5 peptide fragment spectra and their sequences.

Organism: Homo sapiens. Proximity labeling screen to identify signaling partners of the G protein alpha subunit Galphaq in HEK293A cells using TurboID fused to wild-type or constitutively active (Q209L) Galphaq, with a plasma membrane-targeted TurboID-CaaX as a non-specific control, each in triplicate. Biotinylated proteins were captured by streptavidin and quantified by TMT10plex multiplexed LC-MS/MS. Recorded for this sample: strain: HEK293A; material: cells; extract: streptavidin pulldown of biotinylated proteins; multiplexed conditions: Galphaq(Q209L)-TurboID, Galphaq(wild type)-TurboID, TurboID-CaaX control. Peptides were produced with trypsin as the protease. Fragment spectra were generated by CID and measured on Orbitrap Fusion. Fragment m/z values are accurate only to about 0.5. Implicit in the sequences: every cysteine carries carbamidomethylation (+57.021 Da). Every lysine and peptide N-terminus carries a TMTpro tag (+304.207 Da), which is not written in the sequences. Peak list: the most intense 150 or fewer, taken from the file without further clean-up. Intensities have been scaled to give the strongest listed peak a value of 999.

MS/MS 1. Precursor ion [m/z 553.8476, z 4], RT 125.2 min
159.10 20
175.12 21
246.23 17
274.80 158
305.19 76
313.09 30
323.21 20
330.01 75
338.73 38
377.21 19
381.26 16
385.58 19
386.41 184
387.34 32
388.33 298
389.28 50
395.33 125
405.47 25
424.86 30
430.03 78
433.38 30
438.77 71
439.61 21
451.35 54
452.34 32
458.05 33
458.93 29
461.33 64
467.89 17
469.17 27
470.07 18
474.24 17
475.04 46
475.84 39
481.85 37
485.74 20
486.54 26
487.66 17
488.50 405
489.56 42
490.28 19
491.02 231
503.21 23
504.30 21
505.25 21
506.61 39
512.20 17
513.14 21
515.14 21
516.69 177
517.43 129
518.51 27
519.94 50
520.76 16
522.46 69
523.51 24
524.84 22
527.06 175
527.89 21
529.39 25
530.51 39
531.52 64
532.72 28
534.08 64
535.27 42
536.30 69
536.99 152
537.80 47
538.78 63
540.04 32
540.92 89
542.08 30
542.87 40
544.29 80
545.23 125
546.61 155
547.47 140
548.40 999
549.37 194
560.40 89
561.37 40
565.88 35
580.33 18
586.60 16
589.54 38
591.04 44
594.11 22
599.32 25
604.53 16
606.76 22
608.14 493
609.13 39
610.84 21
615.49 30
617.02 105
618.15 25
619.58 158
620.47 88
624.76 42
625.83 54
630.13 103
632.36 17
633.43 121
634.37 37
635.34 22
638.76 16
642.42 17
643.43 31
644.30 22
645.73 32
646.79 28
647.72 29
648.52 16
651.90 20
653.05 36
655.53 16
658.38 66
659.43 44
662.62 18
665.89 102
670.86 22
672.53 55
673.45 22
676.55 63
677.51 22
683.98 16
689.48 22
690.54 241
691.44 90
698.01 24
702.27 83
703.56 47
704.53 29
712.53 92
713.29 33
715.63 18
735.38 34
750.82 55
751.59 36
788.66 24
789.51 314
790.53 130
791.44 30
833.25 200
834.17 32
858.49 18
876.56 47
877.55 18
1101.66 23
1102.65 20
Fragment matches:
| m/z | ion |
|---|---|
| 548.40 | y2 |
| 608.14 | b9-H2O++ |
| 488.50 | b6++ |
| 789.51 | b5 |
| 491.02 | y3++ |
| 833.25 | b10++ |
| 549.37 | y2 iso1 |
| 516.69 | b7++ |
| 274.80 | y2++ |
| 619.58 | y6++ |
| 790.53 | b5 iso1 |
| 395.33 | b5++ |
| 617.02 | b9++ |
| 712.53 | y7++ |
| 560.40 | b8++ |
| 461.33 | b2 |
| 451.35 | y1 |
ID: GVQSLWGSLKPK
Confidence: 99%
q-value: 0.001
Protein match: Amyloid beta precursor protein binding family B member 1 (APBB1, O00213)

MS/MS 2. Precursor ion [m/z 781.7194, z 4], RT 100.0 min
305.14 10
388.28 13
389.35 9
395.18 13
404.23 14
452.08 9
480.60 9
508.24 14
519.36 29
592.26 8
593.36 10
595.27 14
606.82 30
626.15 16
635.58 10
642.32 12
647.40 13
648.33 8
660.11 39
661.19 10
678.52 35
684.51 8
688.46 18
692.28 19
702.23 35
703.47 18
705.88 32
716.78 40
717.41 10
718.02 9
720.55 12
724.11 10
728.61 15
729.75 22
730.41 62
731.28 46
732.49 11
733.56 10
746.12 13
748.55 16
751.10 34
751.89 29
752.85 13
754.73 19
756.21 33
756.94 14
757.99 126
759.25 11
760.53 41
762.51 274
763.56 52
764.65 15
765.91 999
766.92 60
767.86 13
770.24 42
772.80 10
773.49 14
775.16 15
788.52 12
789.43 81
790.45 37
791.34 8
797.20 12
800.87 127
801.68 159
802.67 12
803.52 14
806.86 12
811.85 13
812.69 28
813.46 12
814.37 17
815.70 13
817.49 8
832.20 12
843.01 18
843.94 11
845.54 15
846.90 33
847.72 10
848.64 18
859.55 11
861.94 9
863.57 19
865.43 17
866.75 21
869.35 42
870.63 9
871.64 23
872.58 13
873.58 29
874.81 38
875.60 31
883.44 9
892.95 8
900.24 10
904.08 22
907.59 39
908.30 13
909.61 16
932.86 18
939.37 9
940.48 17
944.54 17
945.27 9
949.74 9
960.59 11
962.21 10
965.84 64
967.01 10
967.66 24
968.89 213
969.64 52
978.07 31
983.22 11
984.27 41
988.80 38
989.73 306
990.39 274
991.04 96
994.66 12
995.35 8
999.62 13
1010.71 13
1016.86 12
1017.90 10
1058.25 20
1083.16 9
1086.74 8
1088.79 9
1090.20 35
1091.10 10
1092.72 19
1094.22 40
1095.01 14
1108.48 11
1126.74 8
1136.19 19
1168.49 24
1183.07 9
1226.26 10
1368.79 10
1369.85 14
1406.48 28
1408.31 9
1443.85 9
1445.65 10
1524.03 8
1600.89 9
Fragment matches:
| m/z | ion |
|---|---|
| 762.51 | b8++ |
| 800.87 | y11++ |
| 789.43 | y5 |
| 869.35 | y17+++ |
| 760.53 | b4 |
| 660.11 | y7++ |
| 790.45 | y5 iso1 |
| 702.23 | y13+++ |
| 519.36 | b2 |
| 873.58 | b5 |
| 1168.49 | b14++ |
ID: VDQIIM(+15.99)AKPAGGPKPPSGK
Confidence: 99%
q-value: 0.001
Protein match: T-complex protein 1 subunit theta (CCT8, P50990)

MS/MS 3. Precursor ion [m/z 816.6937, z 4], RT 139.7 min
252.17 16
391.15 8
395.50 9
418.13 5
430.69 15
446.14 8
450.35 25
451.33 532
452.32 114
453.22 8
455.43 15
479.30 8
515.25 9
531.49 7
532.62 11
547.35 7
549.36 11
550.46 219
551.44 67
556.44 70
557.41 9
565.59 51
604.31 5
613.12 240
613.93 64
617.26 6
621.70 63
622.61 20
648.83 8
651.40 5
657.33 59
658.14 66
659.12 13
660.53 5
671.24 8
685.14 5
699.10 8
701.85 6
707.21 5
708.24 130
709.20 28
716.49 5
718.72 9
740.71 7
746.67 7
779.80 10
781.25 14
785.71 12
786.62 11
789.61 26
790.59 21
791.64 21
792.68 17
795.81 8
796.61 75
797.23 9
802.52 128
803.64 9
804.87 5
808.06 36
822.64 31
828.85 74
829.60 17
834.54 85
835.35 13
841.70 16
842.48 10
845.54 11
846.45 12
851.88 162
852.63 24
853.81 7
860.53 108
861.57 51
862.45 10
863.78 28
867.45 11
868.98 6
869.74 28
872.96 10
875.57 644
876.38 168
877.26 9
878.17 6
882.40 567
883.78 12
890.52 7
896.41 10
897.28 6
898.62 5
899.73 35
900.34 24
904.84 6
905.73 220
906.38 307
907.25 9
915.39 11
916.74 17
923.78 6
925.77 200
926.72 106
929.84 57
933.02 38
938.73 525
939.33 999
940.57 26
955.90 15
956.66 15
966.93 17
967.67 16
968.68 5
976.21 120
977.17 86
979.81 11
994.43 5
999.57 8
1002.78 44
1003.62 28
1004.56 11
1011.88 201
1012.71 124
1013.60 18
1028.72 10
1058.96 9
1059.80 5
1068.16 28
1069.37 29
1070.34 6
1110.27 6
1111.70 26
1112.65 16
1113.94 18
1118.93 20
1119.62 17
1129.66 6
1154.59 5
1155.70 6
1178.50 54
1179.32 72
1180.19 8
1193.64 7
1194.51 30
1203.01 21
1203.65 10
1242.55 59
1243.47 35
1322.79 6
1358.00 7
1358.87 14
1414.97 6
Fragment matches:
| m/z | ion |
|---|---|
| 451.33 | y1 |
| 906.38 | b15-H2O++ |
| 550.46 | y2 |
| 1011.88 | y15++ |
| 925.77 | y13++ |
| 708.24 | b11++ |
| 802.52 | y19+++ |
| 976.21 | y14++ |
| 452.32 | y1 iso1 |
| 860.53 | b5 |
| 551.44 | y2 iso1 |
| 861.57 | b5 iso1 |
| 1068.16 | y16++ |
| 1111.70 | b8-H2O |
| 789.61 | b4 |
| 1112.65 | b8-H2O iso1 |
ID: IIEEAPATIATPAVFEHMEQCAVK
Confidence: 99%
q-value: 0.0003
Protein match: Acetyl-CoA carboxylase 1 (ACACA, Q13085)

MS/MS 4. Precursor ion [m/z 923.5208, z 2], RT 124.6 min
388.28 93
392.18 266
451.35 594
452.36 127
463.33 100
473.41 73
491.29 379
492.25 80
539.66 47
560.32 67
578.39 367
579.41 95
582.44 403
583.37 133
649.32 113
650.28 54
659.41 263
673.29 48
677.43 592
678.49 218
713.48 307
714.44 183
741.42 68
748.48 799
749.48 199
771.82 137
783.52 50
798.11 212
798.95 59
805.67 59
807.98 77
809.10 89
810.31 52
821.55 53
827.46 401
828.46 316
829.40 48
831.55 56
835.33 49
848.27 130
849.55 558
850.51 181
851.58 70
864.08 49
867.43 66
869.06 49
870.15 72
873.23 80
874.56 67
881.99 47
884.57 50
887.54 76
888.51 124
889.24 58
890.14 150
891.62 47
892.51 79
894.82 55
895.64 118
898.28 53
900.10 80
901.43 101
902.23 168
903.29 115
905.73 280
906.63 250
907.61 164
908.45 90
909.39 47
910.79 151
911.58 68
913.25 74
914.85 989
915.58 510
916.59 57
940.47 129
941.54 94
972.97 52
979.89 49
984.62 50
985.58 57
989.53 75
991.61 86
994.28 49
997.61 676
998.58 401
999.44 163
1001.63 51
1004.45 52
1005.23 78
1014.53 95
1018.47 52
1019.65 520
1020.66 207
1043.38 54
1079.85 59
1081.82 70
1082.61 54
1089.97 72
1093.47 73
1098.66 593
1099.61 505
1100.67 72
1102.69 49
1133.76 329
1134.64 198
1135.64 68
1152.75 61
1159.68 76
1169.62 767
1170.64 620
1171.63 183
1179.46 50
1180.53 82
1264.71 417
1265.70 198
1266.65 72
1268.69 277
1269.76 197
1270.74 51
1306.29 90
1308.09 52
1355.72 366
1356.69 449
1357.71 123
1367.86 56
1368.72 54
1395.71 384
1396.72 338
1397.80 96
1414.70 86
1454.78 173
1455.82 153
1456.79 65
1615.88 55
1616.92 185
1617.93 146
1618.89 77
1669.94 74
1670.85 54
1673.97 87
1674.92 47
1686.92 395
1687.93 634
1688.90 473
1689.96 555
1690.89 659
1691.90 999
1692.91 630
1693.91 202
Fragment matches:
| m/z | ion |
|---|---|
| 914.85 | precursor-H2O++ |
| 748.48 | b5 |
| 1169.62 | y8 |
| 997.61 | y6 |
| 1170.64 | y8 iso1 |
| 451.35 | y1 |
| 1098.66 | y7 |
| 677.43 | b4 |
| 849.55 | b6 |
| 1019.65 | b8 |
| 1099.61 | y7 iso1 |
| 1264.71 | b10 |
| 582.44 | y2 |
| 998.58 | y6 iso1 |
| 827.46 | y4 |
| 1395.71 | b11 |
| 491.29 | b2 |
| 578.39 | b3 |
| 1355.72 | y10 |
| 1396.72 | b11 iso1 |
| 1133.76 | b9 |
| 713.48 | y3 |
| 1268.69 | y9 |
| 392.18 | b1 |
| 659.41 | b4-H2O |
| 678.49 | b4 iso1 |
| 1020.66 | b8 iso1 |
| 749.48 | b5 iso1 |
| 1265.70 | b10 iso1 |
| 1134.64 | b9 iso1 |
| 1269.76 | y9 iso1 |
| 714.44 | y3 iso1 |
| 850.51 | b6 iso1 |
| 1454.78 | y11 |
| 1455.82 | y11 iso1 |
| 583.37 | y2 iso1 |
| 940.47 | y5 |
| 452.36 | y1 iso1 |
| 888.51 | b7-H2O |
| 463.33 | a2 |
| 579.41 | b3 iso1 |
| 941.54 | y5 iso1 |
| 991.61 | a8 |
| 492.25 | b2 iso1 |
| 473.41 | b2-H2O |
| 560.32 | b3-H2O |
| 831.55 | b6-H2O |
| 821.55 | a6 |
| 1001.63 | b8-H2O |
ID: SVSVATGLNMMK
Confidence: 99%
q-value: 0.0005
Protein match: BAR/IMD domain-containing adapter protein 2-like 1 (BAIAP2L1, Q9UHR4)

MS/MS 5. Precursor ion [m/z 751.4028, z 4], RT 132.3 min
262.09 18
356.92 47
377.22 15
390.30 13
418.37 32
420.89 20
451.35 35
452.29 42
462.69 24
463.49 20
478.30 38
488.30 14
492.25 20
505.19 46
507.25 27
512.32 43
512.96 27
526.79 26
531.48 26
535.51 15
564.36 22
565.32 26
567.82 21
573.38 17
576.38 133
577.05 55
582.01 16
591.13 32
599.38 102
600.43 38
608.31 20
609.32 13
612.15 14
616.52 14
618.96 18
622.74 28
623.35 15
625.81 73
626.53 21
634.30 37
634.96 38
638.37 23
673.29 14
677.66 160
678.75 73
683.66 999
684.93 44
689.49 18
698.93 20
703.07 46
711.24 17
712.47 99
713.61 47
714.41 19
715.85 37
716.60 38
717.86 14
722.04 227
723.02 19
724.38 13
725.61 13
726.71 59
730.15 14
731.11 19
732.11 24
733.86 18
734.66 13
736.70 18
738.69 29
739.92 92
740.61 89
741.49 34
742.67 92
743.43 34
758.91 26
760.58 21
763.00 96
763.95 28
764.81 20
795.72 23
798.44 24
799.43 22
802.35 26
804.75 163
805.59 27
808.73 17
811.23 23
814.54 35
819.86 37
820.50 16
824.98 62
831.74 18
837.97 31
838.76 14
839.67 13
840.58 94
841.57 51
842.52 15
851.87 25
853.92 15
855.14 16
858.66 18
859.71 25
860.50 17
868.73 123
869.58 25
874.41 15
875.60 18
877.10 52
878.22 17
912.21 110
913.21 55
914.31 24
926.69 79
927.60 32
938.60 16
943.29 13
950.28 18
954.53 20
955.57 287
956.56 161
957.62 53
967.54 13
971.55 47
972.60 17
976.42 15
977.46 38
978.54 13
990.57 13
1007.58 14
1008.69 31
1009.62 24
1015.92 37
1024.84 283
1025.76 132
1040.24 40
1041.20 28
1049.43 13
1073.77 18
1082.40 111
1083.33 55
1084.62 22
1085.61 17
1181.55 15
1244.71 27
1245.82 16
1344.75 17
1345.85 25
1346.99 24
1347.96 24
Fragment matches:
| m/z | ion |
|---|---|
| 683.66 | y15+++ or y9++ |
| 955.57 | b5 |
| 1024.84 | y15++ |
| 722.04 | y16+++ |
| 804.75 | y11++ |
| 956.56 | b5 iso1 |
| 677.66 | y15-H2O+++ |
| 576.38 | y7++ |
| 868.73 | y12++ |
| 1082.40 | y16++ |
| 912.21 | y13++ |
| 599.38 | b2 |
| 712.47 | b3 |
| 763.00 | b10++ |
| 840.58 | b4 |
| 739.92 | y10++ |
| 841.57 | b4 iso1 |
| 713.61 | b3 iso1 |
| 452.29 | b1 |
| 600.43 | b2 iso1 |
| 492.25 | y4 |
ID: FFLQDPQSQELDVQVKDDSR
Confidence: 99%
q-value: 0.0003
Protein match: Extended synaptotagmin-1 (ESYT1, Q9BSJ8)